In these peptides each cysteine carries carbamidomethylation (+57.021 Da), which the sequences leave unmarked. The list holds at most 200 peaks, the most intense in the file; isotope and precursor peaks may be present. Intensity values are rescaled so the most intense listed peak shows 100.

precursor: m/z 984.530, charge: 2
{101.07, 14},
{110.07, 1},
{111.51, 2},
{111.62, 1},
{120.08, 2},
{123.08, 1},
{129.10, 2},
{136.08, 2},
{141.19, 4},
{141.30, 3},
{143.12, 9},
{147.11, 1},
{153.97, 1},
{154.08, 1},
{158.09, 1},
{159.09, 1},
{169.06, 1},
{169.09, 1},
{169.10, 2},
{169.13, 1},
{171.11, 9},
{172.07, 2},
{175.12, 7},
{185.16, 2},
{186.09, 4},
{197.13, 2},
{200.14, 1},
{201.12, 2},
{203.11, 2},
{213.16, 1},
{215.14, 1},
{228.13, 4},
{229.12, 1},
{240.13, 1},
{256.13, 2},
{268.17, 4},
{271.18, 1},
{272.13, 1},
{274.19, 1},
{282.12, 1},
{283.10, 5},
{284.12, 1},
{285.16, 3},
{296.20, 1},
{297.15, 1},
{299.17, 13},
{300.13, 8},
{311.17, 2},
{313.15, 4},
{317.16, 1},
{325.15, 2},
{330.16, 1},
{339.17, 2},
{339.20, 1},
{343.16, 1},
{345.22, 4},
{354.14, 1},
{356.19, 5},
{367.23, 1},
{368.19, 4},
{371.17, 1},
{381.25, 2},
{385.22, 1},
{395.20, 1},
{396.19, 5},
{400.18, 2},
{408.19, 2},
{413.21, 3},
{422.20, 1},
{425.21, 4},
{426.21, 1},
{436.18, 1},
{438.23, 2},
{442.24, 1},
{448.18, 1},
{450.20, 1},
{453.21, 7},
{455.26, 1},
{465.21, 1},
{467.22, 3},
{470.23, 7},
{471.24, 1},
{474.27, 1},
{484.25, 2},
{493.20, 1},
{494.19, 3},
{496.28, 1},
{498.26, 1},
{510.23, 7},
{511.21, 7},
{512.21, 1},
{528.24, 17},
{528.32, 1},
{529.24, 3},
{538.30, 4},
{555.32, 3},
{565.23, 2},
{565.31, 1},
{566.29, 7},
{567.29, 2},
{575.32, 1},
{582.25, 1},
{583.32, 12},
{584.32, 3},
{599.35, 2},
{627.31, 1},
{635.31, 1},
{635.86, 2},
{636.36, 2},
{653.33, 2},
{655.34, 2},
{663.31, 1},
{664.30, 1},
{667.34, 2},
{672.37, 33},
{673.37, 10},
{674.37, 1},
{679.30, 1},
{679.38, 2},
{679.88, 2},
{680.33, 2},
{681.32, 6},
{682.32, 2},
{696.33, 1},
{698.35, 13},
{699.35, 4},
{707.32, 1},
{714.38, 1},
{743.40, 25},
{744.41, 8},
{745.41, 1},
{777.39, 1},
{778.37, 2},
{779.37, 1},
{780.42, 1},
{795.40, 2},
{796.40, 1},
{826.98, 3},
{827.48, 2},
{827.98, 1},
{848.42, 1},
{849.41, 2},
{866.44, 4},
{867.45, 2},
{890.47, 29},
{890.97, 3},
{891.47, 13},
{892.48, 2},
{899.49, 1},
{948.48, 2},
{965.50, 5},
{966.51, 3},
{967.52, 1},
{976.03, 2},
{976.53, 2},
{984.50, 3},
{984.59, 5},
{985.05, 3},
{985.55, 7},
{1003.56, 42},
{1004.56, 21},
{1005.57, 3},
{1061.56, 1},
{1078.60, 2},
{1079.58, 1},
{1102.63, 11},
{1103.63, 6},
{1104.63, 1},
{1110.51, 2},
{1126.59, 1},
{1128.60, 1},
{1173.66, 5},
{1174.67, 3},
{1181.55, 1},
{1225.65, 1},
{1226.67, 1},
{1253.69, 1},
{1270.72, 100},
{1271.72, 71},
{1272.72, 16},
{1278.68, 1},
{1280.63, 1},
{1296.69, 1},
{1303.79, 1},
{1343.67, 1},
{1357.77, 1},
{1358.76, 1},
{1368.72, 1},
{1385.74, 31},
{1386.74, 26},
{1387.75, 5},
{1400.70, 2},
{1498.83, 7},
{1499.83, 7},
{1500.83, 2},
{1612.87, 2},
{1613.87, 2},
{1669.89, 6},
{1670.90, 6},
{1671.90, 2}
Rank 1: AVQGNLDPAVLFAPTEAVR
Conf.: 0.99
Chemical formula: C88H142N24O27
Calculated mass: 1967.0476 Da
Backbone bonds with an ion: 17 of 18
Ions assigned:
  101.07 imm Q
  120.08 imm F
  143.12 a2
  158.09 y1-17
  169.10 internal PA
  171.11 b2
  172.07 internal GN
  175.12 y1
  185.16 internal VL-28
  186.09 internal QG
  200.14 internal VQ-28
  201.12 internal LD-28
  213.16 internal VL
  228.13 internal VQ
  229.12 internal LD
  268.17 internal PAV
  271.18 a3
  274.19 y2
  284.12 internal DPA
  285.16 internal VQG
  299.17 b3
  300.13 internal QGN
  339.17 b4-17
  343.16 internal NLD
  345.22 y3
  356.19 b4
  381.25 internal PAVL
  400.18 internal GNLD
  413.21 internal QGNL
  442.24 a5
  453.21 b5-17
  470.23 b5
  471.24 b5 iso1
  474.27 y4
  498.26 internal PTEAV
  528.32 internal PAVLF
  555.32 a6
  565.31 b6-18
  566.29 b6-17
  567.29 b6-17 iso1
  575.32 y5
  583.32 b6
  584.32 b6 iso1
  599.35 internal PAVLFA
  635.86 y12(2+)
  636.36 y12(2+) iso1
  655.34 y6-17
  672.37 y6
  673.37 y6 iso1
  674.37 y6 iso2
  680.33 b7-18
  681.32 b7-17
  682.32 b7-17 iso1
  698.35 b7
  699.35 b7 iso1
  743.40 y7
  744.41 y7 iso1
  745.41 y7 iso2
  777.39 b8-18
  778.37 b8-17
  779.37 b8-17 iso1
  795.40 b8
  796.40 b8 iso1
  848.42 b9-18
  849.41 b9-17
  866.44 b9
  867.45 b9 iso1
  890.47 y8
  891.47 y8 iso1
  892.48 y8 iso2
  899.49 y17(2+)
  948.48 b10-17
  965.50 b10
  966.51 b10 iso1
  967.52 b10 iso2
  1003.56 y9
  1004.56 y9 iso1
  1005.57 y9 iso2
  1061.56 b11-17
  1078.60 b11
  1102.63 y10
  1103.63 y10 iso1
  1104.63 y10 iso2
  1173.66 y11
  1174.67 y11 iso1
  1225.65 b12
  1253.69 y12-17
  1270.72 y12
  1271.72 y12 iso1
  1272.72 y12 iso2
  1278.68 b13-18
  1296.69 b13
  1368.72 y13-17
  1385.74 y13
  1386.74 y13 iso1
  1387.75 y13 iso2
  1498.83 y14
  1499.83 y14 iso1
  1500.83 y14 iso2
  1612.87 y15
  1613.87 y15 iso1
  1669.89 y16
  1670.90 y16 iso1
  1671.90 y16 iso2

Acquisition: Proteins were proteolysed with trypsin. The measurements used Orbitrap Exploris 480 as the mass spectrometer and HCD for fragmentation.